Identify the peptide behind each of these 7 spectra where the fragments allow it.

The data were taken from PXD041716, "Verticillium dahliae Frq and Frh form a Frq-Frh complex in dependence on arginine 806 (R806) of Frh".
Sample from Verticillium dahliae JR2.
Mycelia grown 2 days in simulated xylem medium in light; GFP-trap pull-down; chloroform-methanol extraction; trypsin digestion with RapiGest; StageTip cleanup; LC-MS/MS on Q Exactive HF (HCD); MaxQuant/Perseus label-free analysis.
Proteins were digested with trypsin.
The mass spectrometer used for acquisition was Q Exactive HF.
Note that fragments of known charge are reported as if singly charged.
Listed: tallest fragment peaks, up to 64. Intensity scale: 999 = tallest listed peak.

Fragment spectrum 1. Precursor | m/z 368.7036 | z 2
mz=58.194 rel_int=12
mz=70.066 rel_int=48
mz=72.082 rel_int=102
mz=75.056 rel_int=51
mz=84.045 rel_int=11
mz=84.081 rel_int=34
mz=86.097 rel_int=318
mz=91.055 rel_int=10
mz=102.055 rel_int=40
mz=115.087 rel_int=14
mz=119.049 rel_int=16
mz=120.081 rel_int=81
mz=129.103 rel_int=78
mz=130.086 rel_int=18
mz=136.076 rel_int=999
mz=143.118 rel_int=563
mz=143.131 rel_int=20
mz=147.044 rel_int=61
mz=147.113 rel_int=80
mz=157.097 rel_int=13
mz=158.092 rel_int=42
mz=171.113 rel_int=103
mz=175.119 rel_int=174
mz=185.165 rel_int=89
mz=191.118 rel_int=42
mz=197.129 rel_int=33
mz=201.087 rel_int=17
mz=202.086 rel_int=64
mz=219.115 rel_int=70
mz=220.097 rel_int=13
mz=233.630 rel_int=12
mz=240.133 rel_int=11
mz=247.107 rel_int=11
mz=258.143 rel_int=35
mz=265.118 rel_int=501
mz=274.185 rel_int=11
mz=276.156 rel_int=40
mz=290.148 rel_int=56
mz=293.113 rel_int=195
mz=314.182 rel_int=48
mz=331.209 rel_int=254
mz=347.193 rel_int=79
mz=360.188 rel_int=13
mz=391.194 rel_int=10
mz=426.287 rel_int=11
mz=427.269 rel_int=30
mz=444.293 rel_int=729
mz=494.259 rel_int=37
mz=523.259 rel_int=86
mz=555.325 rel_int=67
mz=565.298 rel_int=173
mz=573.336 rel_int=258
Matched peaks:
| m/z | ion |
|---|---|
| 147.113 | y1 |
| 276.156 | y2 |
| 347.193 | y3 |
| 494.259 | y4 |
| 565.298 | y5 |
| 171.113 | b2 |
| 129.103 | y1-H2O |
| 130.086 | y1-NH3 |
| 258.143 | y2-H2O |
| 143.118 | a2 |
| 290.148 | internal-AFA |
| 84.045 | imm(E-H2O) |
| 84.081 | imm(K-NH3) |
| 86.097 | imm(L/I) |
| 102.055 | imm(E) |
| 120.081 | imm(F) |
Possible peptides: {"GIAFAEK isolated at M+1": "80%"}
Neutral mass: 735.393 Da (M+1 peak)

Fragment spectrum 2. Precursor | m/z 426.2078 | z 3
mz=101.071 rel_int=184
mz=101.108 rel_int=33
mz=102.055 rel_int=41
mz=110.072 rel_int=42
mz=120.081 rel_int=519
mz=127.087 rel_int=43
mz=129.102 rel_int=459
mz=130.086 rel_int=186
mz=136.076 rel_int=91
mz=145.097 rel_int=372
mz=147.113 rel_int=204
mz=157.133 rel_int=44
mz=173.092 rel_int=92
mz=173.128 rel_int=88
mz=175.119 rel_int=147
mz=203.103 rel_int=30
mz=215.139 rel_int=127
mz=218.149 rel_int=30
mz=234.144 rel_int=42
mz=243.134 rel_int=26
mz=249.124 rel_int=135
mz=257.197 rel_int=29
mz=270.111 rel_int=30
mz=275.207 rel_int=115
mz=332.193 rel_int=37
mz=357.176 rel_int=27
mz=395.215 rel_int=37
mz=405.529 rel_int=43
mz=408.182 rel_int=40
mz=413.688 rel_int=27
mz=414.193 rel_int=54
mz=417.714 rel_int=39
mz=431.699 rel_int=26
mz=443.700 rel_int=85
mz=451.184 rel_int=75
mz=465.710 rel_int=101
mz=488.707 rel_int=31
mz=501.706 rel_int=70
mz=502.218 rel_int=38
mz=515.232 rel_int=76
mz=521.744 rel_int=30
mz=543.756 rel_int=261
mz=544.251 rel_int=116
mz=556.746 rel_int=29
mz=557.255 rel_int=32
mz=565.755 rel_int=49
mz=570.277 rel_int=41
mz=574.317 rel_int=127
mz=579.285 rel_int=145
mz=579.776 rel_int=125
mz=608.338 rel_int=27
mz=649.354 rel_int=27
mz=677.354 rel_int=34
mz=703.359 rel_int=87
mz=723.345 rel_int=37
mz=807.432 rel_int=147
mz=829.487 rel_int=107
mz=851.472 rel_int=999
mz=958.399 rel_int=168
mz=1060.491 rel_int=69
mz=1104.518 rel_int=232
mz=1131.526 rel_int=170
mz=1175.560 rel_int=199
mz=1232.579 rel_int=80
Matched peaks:
| m/z | ion |
|---|---|
| 147.113 | y1 |
| 275.207 | y2 |
| 431.699 | y7^2+ |
| 1104.518 | y9 |
| 1175.560 | y10 |
| 173.092 | b2 |
| 565.755 | b10^2+ |
| 129.102 | y1-H2O |
| 130.086 | y1-NH3 |
| 257.197 | y2-H2O |
| 543.756 | y9-H2O^2+ |
| 544.251 | y9-NH3^2+ |
| 579.285 | y10-H2O^2+ |
| 579.776 | y10-NH3^2+ |
| 556.746 | b10-H2O^2+ |
| 145.097 | a2 |
| 451.184 | internal-EGTY |
| 101.108 | imm(K) |
| 102.055 | imm(E) |
| 136.076 | imm(Y) |
Possible peptides: {"TAIEGTYIDKK with a calcium ion in place of two protons (+37.947 Da) (unlocalised)": "90%"}
Neutral mass: 1275.602 Da

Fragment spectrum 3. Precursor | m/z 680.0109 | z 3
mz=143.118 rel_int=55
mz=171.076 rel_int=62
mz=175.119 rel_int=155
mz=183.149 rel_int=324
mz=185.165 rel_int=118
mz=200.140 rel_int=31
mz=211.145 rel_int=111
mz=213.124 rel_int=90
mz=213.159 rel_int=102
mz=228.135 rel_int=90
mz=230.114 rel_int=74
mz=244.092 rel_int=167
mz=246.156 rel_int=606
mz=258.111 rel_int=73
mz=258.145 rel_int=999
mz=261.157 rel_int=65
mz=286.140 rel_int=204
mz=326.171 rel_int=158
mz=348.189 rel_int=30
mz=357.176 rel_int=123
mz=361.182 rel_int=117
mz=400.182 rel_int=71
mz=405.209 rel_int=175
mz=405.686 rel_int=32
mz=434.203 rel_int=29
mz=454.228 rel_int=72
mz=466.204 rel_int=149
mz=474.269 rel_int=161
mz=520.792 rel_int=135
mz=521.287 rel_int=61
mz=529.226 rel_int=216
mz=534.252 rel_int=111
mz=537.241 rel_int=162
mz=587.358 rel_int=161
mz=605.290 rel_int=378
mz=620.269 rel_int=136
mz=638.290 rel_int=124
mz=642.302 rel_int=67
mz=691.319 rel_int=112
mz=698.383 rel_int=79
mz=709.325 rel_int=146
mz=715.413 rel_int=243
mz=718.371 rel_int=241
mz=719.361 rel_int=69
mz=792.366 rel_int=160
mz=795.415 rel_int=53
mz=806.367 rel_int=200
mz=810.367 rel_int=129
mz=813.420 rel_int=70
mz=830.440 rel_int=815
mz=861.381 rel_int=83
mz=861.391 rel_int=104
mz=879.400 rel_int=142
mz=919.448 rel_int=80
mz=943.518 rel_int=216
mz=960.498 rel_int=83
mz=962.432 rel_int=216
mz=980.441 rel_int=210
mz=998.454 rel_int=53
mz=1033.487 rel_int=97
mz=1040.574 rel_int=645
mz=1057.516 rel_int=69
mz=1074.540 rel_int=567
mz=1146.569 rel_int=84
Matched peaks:
| m/z | ion |
|---|---|
| 175.119 | y1 |
| 246.156 | y2 |
| 361.182 | y3 |
| 474.269 | y4 |
| 587.358 | y5 |
| 715.413 | y6 |
| 830.440 | y7 |
| 943.518 | y8 |
| 1040.574 | y9 |
| 520.792 | y9^2+ |
| 258.111 | b2 |
| 466.204 | b4 |
| 537.241 | b5 |
| 638.290 | b6 |
| 709.325 | b7 |
| 810.367 | b8 |
| 405.686 | b8^2+ |
| 998.454 | b10 |
| 698.383 | y6-NH3 |
| 813.420 | y7-NH3 |
| 620.269 | b6-H2O |
| 691.319 | b7-H2O |
| 792.366 | b8-H2O |
| 879.400 | b9-H2O |
| 980.441 | b10-H2O |
| 230.114 | a2 |
| 183.149 | internal-PI-CO |
| 211.145 | internal-PI |
| 244.092 | internal-DQ |
| 286.140 | internal-STP |
| 326.171 | internal-PID |
| 357.176 | internal-IDQ |
| 454.228 | internal-PIDQ |
Possible peptides: {"(+57.02)-AEAHATATSTPIDQLLDAR": "65%"}
Neutral mass: 2037.011 Da

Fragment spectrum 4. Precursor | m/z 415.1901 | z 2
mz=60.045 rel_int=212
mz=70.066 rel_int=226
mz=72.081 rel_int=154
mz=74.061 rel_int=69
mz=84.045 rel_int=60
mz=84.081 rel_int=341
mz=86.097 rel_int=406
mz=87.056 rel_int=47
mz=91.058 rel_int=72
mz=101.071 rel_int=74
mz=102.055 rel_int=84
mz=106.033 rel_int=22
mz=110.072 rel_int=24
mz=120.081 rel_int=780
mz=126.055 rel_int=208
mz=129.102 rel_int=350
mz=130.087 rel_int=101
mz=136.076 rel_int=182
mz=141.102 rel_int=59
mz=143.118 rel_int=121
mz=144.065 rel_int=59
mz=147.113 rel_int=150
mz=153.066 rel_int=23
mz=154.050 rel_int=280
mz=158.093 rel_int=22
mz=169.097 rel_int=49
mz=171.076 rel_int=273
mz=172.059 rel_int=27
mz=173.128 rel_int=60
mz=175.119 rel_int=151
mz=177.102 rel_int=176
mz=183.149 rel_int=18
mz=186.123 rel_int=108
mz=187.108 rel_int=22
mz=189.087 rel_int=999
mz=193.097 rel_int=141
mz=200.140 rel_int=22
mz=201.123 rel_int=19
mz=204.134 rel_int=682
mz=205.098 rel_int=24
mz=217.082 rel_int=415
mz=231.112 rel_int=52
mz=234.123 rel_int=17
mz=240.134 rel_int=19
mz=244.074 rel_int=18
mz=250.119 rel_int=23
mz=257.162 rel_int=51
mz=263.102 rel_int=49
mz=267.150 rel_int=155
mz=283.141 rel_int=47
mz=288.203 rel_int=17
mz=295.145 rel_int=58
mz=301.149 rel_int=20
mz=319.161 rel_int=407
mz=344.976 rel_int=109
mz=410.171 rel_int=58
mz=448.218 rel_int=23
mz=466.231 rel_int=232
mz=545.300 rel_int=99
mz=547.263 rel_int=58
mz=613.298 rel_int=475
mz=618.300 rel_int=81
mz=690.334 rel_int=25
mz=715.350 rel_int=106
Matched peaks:
| m/z | ion |
|---|---|
| 147.113 | y1 |
| 204.134 | y2 |
| 319.161 | y3 |
| 466.231 | y4 |
| 613.298 | y5 |
| 217.082 | b2 |
| 129.102 | y1-H2O |
| 130.087 | y1-NH3 |
| 186.123 | y2-H2O |
| 187.108 | y2-NH3 |
| 301.149 | y3-H2O |
| 448.218 | y4-H2O |
| 60.045 | a1 |
| 189.087 | a2 |
| 263.102 | internal-FD |
| 267.150 | internal-FF-CO |
| 295.145 | internal-FF |
| 410.171 | internal-FFD |
| 84.045 | imm(E-H2O) |
| 84.081 | imm(K-NH3) |
| 102.055 | imm(E) |
| 120.081 | imm(F) |
Possible peptides: {"SEFFDGK": "99%"}
PTMs: none | Error: +0.3 ppm | Bonds covered: 5 of 6 | Neutral mass: 828.366 Da | Peptide ends: one end was not made by the enzyme

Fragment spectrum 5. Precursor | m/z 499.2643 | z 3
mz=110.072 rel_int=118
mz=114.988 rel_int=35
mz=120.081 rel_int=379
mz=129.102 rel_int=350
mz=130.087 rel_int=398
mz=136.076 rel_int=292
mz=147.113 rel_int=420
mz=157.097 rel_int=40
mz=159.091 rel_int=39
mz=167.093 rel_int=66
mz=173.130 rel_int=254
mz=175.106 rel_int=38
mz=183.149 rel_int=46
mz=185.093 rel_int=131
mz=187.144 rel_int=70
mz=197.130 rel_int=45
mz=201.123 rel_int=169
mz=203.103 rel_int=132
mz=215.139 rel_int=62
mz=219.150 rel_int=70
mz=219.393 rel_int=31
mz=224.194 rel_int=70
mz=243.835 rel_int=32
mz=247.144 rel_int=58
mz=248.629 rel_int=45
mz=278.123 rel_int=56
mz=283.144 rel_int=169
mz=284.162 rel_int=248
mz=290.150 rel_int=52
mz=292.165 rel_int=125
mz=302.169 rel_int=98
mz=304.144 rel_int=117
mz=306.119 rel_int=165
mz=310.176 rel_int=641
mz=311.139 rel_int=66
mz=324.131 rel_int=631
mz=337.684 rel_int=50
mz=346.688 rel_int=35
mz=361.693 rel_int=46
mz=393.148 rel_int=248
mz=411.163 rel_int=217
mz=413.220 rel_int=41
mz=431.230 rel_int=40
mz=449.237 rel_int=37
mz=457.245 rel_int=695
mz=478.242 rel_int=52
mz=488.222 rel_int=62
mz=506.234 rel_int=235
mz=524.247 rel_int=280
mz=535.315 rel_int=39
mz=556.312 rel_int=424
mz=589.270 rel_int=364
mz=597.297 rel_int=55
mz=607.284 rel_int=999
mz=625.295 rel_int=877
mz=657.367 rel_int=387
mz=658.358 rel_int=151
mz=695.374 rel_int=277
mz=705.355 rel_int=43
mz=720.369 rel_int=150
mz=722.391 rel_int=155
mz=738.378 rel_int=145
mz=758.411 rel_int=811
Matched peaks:
| m/z | ion |
|---|---|
| 147.113 | y1 |
| 310.176 | y2 |
| 457.245 | y3 |
| 556.312 | y4 |
| 657.367 | y5 |
| 758.411 | y6 |
| 324.131 | b2 |
| 411.163 | b3 |
| 524.247 | b4 |
| 625.295 | b5 |
| 738.378 | b6 |
| 129.102 | y1-H2O |
| 130.087 | y1-NH3 |
| 292.165 | y2-H2O |
| 306.119 | b2-H2O |
| 393.148 | b3-H2O |
| 506.234 | b4-H2O |
| 607.284 | b5-H2O |
| 304.144 | b5-H2O^2+ |
| 720.369 | b6-H2O |
| 597.297 | a5 |
| 173.130 | internal-SL-CO |
| 175.106 | internal-TT-CO |
| 185.093 | internal-TT-H2O |
| 187.144 | internal-LT-CO |
| 197.130 | internal-LT-H2O |
| 201.123 | internal-SL |
| 203.103 | internal-TT |
| 215.139 | internal-LT |
| 219.150 | internal-VF-CO |
| 247.144 | internal-VF |
| 283.144 | internal-FY-CO |
| 284.162 | internal-SLT-H2O |
| 302.169 | internal-SLT |
| 311.139 | internal-FY |
| 449.237 | internal-TTVF |
| 110.072 | imm(H) |
| 120.081 | imm(F) |
| 136.076 | imm(Y) |
Possible peptides: {"(+57.02)-EHSLTITTVFYK": "65%", "EH(+57.02)SLTITTVFYK": "10%"}
Localization is not certain.
Neutral mass: 1494.771 Da

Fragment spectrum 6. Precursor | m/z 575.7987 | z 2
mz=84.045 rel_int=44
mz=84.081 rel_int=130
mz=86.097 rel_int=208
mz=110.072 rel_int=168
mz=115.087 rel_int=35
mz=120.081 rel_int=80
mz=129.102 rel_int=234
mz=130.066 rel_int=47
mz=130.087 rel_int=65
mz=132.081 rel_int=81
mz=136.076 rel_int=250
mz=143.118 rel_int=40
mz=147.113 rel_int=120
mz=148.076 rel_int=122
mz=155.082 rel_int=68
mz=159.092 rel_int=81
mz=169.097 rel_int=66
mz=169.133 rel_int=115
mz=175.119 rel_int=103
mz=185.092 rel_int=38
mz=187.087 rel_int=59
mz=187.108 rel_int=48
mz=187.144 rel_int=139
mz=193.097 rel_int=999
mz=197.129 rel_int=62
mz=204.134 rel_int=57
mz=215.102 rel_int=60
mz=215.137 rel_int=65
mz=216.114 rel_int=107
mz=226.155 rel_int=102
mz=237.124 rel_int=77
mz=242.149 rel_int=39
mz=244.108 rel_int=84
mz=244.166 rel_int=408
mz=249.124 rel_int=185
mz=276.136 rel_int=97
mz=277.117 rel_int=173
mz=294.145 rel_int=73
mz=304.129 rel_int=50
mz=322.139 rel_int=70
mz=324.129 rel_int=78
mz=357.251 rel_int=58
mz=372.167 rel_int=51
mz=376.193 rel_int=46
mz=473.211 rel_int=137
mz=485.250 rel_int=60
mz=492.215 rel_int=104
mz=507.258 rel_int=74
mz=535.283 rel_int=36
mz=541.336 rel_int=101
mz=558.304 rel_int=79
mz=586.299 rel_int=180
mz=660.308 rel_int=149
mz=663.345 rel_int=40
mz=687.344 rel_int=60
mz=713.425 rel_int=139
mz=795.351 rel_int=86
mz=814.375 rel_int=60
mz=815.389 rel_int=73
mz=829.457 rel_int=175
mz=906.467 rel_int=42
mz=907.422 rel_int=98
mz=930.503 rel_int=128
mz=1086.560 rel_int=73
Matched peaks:
| m/z | ion |
|---|---|
| 147.113 | y1 |
| 244.166 | y2 |
| 357.251 | y3 |
| 829.457 | y7 |
| 930.503 | y8 |
| 322.139 | b2 |
| 129.102 | y1-H2O |
| 130.087 | y1-NH3 |
| 226.155 | y2-H2O |
| 304.129 | b2-H2O |
| 193.097 | a1 |
| 294.145 | a2 |
| 372.167 | internal-SFH |
| 473.211 | internal-TSFH |
| 485.250 | internal-SFHL |
| 84.081 | imm(K-NH3) |
| 86.097 | imm(L/I) |
| 110.072 | imm(H) |
| 120.081 | imm(F) |
| 136.076 | imm(Y) |
Possible peptides: {"(+57.02)-YTTSFHLPK": "85%"}
PTMs: carbamidomethylation on the N-terminus | Error: +0.9 ppm | Bonds covered: 5 of 8 | Neutral mass: 1149.583 Da

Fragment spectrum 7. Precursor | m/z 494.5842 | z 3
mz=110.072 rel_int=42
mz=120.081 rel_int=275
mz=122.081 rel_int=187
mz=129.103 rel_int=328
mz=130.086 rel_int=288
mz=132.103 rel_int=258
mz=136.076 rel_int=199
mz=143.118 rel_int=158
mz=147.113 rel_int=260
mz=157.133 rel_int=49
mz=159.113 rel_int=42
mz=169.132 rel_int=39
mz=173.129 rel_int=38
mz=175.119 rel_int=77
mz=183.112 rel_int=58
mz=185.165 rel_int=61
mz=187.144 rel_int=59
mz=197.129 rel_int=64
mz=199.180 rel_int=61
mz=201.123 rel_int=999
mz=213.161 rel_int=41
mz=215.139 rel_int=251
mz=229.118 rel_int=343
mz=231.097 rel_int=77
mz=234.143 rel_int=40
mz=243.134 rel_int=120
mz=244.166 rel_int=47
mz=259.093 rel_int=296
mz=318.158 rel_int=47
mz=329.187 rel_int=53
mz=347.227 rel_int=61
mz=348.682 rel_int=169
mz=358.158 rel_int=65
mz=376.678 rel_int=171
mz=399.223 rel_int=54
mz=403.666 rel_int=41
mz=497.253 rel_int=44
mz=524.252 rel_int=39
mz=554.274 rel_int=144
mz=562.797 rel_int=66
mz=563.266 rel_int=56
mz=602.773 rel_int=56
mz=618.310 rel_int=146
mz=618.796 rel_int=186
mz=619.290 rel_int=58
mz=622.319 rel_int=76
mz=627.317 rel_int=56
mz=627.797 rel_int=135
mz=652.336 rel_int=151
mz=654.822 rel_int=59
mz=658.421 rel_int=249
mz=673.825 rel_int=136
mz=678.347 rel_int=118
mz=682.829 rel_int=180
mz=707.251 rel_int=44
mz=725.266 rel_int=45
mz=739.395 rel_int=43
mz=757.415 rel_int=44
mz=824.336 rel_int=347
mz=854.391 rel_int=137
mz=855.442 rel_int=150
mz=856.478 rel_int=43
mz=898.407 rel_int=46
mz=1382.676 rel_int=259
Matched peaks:
| m/z | ion |
|---|---|
| 147.113 | y1 |
| 347.227 | y3 |
| 658.421 | y6 |
| 898.407 | y8 |
| 562.797 | y10^2+ |
| 627.317 | y11^2+ |
| 1382.676 | y12 |
| 229.118 | b2 |
| 358.158 | b3 |
| 824.336 | b7 |
| 129.103 | y1-H2O |
| 130.086 | y1-NH3 |
| 497.253 | y9-H2O^2+ |
| 554.274 | y10-NH3^2+ |
| 618.310 | y11-H2O^2+ |
| 618.796 | y11-NH3^2+ |
| 682.829 | y12-H2O^2+ |
| 201.123 | a2 |
| 187.144 | internal-TL-CO |
| 197.129 | internal-TL-H2O |
| 215.139 | internal-TL |
| 231.097 | internal-EE-CO |
| 243.134 | internal-EI |
| 259.093 | internal-EE |
| 399.223 | internal-PTLS |
Possible peptides: {"VEEIISDPTLSLK with a calcium ion in place of two protons (+37.947 Da) (unlocalised)": "90%"}
Neutral mass: 1480.731 Da